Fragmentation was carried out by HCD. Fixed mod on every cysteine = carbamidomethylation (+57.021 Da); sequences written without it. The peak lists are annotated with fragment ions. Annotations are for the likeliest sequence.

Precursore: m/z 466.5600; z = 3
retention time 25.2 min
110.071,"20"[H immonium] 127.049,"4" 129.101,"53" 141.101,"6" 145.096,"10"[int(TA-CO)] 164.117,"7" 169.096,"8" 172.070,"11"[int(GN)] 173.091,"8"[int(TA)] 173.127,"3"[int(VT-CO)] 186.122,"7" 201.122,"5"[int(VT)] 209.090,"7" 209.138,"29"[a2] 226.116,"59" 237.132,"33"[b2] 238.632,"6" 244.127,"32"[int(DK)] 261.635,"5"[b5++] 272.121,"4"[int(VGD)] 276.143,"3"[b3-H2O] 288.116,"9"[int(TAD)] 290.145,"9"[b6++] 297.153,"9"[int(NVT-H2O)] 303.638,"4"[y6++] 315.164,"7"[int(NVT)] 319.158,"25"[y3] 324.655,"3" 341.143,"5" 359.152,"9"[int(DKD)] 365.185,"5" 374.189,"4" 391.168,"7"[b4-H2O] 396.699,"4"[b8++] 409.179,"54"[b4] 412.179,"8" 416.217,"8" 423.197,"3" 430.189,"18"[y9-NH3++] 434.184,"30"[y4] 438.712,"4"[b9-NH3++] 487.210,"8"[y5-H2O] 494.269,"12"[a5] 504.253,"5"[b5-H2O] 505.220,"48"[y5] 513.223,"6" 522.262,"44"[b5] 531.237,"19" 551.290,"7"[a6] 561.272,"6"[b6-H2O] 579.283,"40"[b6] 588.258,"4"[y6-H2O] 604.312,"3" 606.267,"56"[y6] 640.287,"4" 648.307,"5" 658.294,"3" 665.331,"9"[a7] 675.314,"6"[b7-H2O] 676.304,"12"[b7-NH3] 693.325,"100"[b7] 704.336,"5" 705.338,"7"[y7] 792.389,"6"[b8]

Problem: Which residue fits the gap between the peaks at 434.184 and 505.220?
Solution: Taking the difference yields 71.036, in agreement with alanine (A), residue mass 71.037.

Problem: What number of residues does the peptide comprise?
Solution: Peptide length = 14 residues.

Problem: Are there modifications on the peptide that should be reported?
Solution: No modifications to list.

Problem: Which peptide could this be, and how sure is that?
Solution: HVGDLGNVTADKDG
Reliability: confident